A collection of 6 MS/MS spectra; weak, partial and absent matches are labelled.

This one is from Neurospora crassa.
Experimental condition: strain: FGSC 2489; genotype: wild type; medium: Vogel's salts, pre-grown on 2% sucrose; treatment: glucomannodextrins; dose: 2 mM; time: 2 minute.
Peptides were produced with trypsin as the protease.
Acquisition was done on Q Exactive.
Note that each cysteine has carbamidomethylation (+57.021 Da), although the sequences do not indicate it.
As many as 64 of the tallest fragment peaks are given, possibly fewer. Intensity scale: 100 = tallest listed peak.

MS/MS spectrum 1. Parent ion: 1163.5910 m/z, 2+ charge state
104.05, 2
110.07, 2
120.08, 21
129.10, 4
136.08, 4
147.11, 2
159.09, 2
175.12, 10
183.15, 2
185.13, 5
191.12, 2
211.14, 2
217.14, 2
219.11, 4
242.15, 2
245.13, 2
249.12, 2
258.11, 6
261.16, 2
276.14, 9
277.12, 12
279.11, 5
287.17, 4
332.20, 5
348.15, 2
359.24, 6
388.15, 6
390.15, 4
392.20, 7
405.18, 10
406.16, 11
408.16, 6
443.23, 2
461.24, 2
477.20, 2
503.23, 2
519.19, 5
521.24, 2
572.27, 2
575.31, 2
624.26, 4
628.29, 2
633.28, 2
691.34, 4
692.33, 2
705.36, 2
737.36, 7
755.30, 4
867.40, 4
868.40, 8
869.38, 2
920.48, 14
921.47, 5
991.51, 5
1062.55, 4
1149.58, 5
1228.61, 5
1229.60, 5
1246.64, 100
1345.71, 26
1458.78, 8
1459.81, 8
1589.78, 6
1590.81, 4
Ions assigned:
m/z 1246.64: y12
m/z 1345.71: y13
m/z 120.08: Imm-F
m/z 920.48: y8
m/z 277.12: FQ[Deamidated] internal
m/z 406.16: FQ[Deamidated]E internal
m/z 175.12: y1
m/z 1458.78: y14
m/z 868.40: b7
m/z 737.36: b6
m/z 392.20: FMI internal
m/z 388.15: FQ[Deamidated]E-H2O internal
m/z 359.24: y3
m/z 408.16: EFM internal
m/z 991.51: y9
m/z 1229.60: y12-NH3
m/z 332.20: b3
m/z 279.11: FM internal
m/z 1228.61: y12-H2O
m/z 185.13: b2
m/z 1149.58: y11
m/z 219.11: AF internal
m/z 1062.55: y10
m/z 390.15: EFM-H2O internal
m/z 461.24: b4
m/z 245.13: MI internal
m/z 191.12: AF-CO internal
m/z 217.14: MI-CO internal
m/z 572.27: b5-H2O
m/z 443.23: b4-H2O
m/z 348.15: AFQ[Deamidated] internal
m/z 705.36: y6-NH3
m/z 521.24: EFMI internal
m/z 104.05: Imm-M
m/z 249.12: TF internal
m/z 477.20: AFQ[Deamidated]E internal
m/z 575.31: y5
Plausible peptides:
#1 LAFQ[Deamidated]EFMIVPSAAPTFSEALR (confidence 98%)
Calculated mass: 2325.1715 Da; Explained intensity: 75%; Backbone bonds with an ion: 14 of 20

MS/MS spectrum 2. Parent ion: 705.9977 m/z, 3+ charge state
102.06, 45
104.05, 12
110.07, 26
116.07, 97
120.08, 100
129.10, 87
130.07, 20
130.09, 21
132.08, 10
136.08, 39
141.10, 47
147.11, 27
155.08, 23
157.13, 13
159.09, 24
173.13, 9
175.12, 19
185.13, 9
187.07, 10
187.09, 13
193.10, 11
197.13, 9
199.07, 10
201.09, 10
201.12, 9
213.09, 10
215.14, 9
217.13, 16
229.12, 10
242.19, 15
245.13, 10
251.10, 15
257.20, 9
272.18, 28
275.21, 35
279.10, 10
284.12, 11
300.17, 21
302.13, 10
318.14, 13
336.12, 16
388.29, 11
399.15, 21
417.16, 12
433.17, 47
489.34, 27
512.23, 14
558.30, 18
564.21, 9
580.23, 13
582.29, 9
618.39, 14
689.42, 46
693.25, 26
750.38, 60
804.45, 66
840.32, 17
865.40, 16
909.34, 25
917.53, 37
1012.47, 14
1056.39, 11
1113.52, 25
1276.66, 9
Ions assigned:
m/z 120.08: Imm-F
m/z 129.10: y1-H2O
m/z 804.45: y7
m/z 433.17: PGYD internal
m/z 689.42: y6
m/z 102.06: Imm-E
m/z 136.08: Imm-Y
m/z 917.53: y8
m/z 275.21: y2
m/z 489.34: y4
m/z 147.11: y1
m/z 693.25: PGYDME internal
m/z 909.34: b8-H2O
m/z 130.09: y1-NH3
m/z 840.32: b7
m/z 217.13: a2
m/z 336.12: GYD internal
m/z 618.39: y5
m/z 580.23: b5
m/z 318.14: PGY internal
m/z 417.16: DAET internal
m/z 104.05: Imm-M
m/z 388.29: y3
m/z 284.12: AET-H2O internal
m/z 1056.39: b9
m/z 245.13: b2
m/z 302.13: AET internal
m/z 1276.66: y11
m/z 257.20: y2-H2O
m/z 564.21: PGYDM internal
Plausible peptides:
#1 FPGYDMESEE[Methyl]LDAETLKK (confidence 45%)
#2 FPGYDMESE[Methyl]ELDAETLKK (confidence 40%)
Too few site-determining ions to place the modification firmly.

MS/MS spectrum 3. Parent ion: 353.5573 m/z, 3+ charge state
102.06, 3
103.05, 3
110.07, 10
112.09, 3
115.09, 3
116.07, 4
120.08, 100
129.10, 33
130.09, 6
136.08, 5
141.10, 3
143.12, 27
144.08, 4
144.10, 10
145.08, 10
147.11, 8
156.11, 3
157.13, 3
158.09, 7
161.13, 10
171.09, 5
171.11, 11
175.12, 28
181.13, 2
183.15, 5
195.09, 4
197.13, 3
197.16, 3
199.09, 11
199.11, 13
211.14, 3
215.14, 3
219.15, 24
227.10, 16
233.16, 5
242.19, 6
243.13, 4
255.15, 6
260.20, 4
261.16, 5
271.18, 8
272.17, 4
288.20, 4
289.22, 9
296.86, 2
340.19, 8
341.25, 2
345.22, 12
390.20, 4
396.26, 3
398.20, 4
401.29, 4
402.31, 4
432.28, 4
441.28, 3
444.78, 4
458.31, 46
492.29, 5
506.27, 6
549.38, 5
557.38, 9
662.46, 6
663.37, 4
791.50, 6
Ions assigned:
m/z 120.08: Imm-F
m/z 129.10: y1-H2O
m/z 143.12: a2
m/z 171.11: b2
m/z 289.22: y2
m/z 340.19: PEL internal
m/z 147.11: y1
m/z 791.50: y6
m/z 662.46: y5
m/z 130.09: y1-NH3
m/z 549.38: y4
m/z 402.31: y3
m/z 390.20: ELF internal
m/z 444.78: y7²⁺
m/z 102.06: Imm-E
m/z 396.26: y6²⁺
m/z 296.86: y7³⁺
Plausible peptides:
#1 VAPELFLK[Methyl]K (confidence 65%)
#2 VAPELFLKK[Methyl] (confidence 10%)
Too few site-determining ions to place the modification firmly.

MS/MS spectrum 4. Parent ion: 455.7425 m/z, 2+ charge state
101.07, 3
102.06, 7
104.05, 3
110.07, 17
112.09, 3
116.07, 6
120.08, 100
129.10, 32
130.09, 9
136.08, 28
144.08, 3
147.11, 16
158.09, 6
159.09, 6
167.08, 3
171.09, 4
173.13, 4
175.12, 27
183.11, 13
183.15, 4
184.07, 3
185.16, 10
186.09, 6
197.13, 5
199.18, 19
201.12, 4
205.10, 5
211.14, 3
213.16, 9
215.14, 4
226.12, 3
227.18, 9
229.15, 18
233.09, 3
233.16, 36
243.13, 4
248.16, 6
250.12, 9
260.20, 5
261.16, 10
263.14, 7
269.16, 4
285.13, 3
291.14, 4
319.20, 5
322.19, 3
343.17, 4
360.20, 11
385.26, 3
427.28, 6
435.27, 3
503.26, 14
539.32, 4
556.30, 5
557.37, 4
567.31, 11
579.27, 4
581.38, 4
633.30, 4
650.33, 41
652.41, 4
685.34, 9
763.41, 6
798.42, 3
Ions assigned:
m/z 120.08: Imm-F
m/z 650.33: y5
m/z 233.16: a2
m/z 175.12: y1
m/z 503.26: y4
m/z 360.20: y3
m/z 261.16: b2
m/z 263.14: FE[Methyl]-CO internal
m/z 763.41: y6
m/z 158.09: y1-NH3
m/z 186.09: GQ internal
m/z 633.30: y5-NH3
m/z 291.14: FE[Methyl] internal
m/z 343.17: y3-NH3
m/z 101.07: Imm-Q
m/z 112.09: Imm-R-NH3
Plausible peptides:
#1 FLFE[Methyl]GQR (confidence 90%)
Calculated mass: 909.4709 Da; Explained intensity: 45%; Backbone bonds with an ion: 5 of 6

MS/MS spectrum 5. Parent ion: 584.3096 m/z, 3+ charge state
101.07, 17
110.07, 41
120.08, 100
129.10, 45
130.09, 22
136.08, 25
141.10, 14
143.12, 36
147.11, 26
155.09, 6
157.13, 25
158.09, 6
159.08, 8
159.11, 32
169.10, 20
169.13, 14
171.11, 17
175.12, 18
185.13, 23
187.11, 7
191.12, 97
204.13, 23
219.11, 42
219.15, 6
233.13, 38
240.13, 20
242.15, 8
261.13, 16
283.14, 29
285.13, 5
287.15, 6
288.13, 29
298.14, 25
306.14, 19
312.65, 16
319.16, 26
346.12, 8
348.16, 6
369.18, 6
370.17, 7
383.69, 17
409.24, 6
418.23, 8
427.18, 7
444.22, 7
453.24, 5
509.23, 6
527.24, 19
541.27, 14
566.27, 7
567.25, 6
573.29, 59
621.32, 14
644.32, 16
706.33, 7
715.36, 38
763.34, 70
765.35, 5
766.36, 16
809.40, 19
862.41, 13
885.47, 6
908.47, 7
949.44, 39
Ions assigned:
m/z 573.29: y5
m/z 129.10: y1-H2O
m/z 715.36: y7
m/z 143.12: a2
m/z 147.11: y1
m/z 130.09: y1-NH3
m/z 171.11: b2
m/z 644.32: y6
m/z 287.15: y5²⁺
m/z 885.47: y9
Plausible peptides:
#1 AVPAESAAPAAVAAPAEEK with an M+1 precursor (confidence 90%)
Calculated mass: 1748.8945 Da; Explained intensity: 20%; Backbone bonds with an ion: 6 of 18

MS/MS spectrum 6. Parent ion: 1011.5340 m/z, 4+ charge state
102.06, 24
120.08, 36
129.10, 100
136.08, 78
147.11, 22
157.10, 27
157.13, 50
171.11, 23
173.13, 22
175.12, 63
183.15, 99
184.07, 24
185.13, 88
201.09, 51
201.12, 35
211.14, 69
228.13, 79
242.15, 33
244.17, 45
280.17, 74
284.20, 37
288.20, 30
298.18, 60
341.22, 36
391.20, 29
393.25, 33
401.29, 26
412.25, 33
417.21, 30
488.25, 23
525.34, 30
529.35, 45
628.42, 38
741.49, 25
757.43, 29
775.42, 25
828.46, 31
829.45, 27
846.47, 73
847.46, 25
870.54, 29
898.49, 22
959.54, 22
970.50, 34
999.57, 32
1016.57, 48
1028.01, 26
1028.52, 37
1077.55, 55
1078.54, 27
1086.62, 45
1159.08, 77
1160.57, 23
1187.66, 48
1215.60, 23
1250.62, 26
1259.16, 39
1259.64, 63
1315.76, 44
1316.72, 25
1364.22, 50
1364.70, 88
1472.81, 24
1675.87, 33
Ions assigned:
m/z 129.10: GV-CO internal
m/z 183.15: PL-CO internal
m/z 185.13: b2
m/z 228.13: VQ internal
m/z 136.08: Imm-Y
m/z 1159.08: y20²⁺
m/z 280.17: PLS-H2O internal
m/z 846.47: b8
m/z 211.14: PL internal
m/z 175.12: y1
m/z 298.18: PLS internal
m/z 1077.55: y19²⁺
m/z 201.09: AE internal
m/z 157.13: a2
m/z 1364.22: y24²⁺
m/z 1187.66: y10
m/z 1016.57: b10
m/z 529.35: y4
m/z 1086.62: y9
m/z 1315.76: y11
m/z 1259.16: y22²⁺
m/z 628.42: y5
m/z 1028.52: y28³⁺
m/z 284.20: b3
m/z 341.22: LVQ internal
m/z 201.12: LS internal
m/z 970.50: y17²⁺
m/z 242.15: QL internal
m/z 412.25: b4
m/z 1675.87: y15
m/z 999.57: y8
m/z 828.46: b8-H2O
m/z 525.34: b5
m/z 288.20: y2
m/z 870.54: y7
m/z 757.43: b7-H2O
m/z 157.10: GV internal
m/z 829.45: b8-NH3
m/z 1028.01: y18²⁺
m/z 1250.62: y22-NH3²⁺
m/z 401.29: y3
m/z 775.42: b7
m/z 741.49: y6
m/z 102.06: Imm-E
m/z 171.11: IG internal
m/z 959.54: b9
m/z 173.13: LS-CO internal
Plausible peptides:
#1 ALVQLSYAIGVAEPLSIYVDTYGTSDKTSEELVQIIR with an M+1 precursor (confidence 99%)
Calculated mass: 4041.1198 Da; Explained intensity: 79%; Backbone bonds with an ion: 26 of 36